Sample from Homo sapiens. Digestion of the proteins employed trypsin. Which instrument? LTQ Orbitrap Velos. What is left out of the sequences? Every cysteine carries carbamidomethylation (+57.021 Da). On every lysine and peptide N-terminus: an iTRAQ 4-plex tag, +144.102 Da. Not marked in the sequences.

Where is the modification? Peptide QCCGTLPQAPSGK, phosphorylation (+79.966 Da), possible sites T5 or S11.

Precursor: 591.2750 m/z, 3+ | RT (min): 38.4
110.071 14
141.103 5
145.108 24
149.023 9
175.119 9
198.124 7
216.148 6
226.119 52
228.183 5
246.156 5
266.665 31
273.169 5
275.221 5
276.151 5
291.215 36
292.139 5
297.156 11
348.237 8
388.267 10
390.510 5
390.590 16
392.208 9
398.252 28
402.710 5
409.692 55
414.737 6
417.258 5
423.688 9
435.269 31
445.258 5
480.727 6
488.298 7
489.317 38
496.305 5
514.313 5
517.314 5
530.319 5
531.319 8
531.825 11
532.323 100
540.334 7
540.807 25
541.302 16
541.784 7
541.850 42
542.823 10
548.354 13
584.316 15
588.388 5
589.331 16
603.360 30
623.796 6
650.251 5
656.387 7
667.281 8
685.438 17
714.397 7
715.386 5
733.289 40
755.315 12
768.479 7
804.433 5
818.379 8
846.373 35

Putting the modification on T5 matches y4++ at 266.665, y3 at 435.269 and y4 at 532.323; putting it on S11 does not. The site is T5, and the peptide is written QCCGT[Phospho]LPQAPSGK.

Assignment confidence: 99%
Peak assignments: {"145.108": "whole tag", "266.665": "y4++", "273.169": "b1", "291.215": "y1", "297.156": "internal PQA", "348.237": "y2", "414.737": "y7++", "417.258": "y3-H2O", "435.269": "y3", "514.313": "y4-H2O", "532.323": "y4", "603.360": "y5", "650.251": "b4", "714.397": "y6-NH3", "733.289": "b5-H3PO4", "846.373": "b6-H3PO4"}